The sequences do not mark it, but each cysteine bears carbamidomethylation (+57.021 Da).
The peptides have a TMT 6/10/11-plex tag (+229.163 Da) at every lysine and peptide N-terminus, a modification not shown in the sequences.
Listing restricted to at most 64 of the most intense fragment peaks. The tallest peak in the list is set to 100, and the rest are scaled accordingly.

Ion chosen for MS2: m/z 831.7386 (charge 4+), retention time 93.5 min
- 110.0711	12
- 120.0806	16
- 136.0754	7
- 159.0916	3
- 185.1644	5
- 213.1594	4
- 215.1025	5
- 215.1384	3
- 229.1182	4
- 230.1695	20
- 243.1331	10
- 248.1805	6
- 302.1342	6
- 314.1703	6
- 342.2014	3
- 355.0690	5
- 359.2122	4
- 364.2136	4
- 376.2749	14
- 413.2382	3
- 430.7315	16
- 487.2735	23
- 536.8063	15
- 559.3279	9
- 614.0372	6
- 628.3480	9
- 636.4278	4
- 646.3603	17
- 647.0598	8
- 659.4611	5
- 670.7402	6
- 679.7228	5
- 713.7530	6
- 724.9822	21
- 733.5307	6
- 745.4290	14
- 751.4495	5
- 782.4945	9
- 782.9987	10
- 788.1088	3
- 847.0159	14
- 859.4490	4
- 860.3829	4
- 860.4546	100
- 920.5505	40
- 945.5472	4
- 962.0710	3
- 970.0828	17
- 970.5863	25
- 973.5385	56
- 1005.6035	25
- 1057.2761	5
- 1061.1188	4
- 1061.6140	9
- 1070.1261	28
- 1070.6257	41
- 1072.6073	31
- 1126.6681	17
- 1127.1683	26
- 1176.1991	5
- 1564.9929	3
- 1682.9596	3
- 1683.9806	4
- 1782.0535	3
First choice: ELSSVDLVIEAVFEDMNLKKK - 0.99
Monoisotopic mass: 3322.9233 Da | Precursor mass error: +0.6 ppm | Intensity explained: 84% | Bond coverage: 17 of 20 | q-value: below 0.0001 | Protein: Peroxisomal bifunctional enzyme (Ehhadh, Q9DBM2) | Residues: 366-386 | Taxon: Mus musculus | Order not shown by the fragments: L2-S3, N17-K19
Peak annotations:
y1	376.2749
y2	733.5307
y5++	659.4611
y6++	724.9822
y7++	782.4945
y8++	847.0159
y9++	920.5505
y9+++	614.0372
y10++	970.0828
y10+++	647.0598
y11++	1005.6035
y11+++	670.7402
y12++	1070.1261
y12+++	713.7530
y13++	1126.6681
y13+++	751.4495
y14++	1176.1991
b1	359.2122
b3	559.3279
b4	646.3603
b5	745.4290
b6	860.4546
b7	973.5385
b8	1072.6073
y12-H2O++	1061.1188
y12-NH3++	1061.6140
b4-H2O	628.3480
a7	945.5472
internal-LV-CO	185.1644
internal-LV	213.1594
internal-VD	215.1025
internal-IE-CO	215.1384
internal-DL	229.1182
internal-IE	243.1331
internal-SVD	302.1342
internal-IEA	314.1703
internal-VIE	342.2014
internal-VIEA	413.2382
imm. F	120.0806
cleaved tag	230.1695
y7++ iso1	782.9987
y10++ iso1	970.5863
y12++ iso1	1070.6257
y13++ iso1	1127.1683

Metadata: The biological source of the sample is Mus musculus. The proteins had been digested by trypsin. The instrument in this experiment was Orbitrap Exploris 240; ions were fragmented by HCD.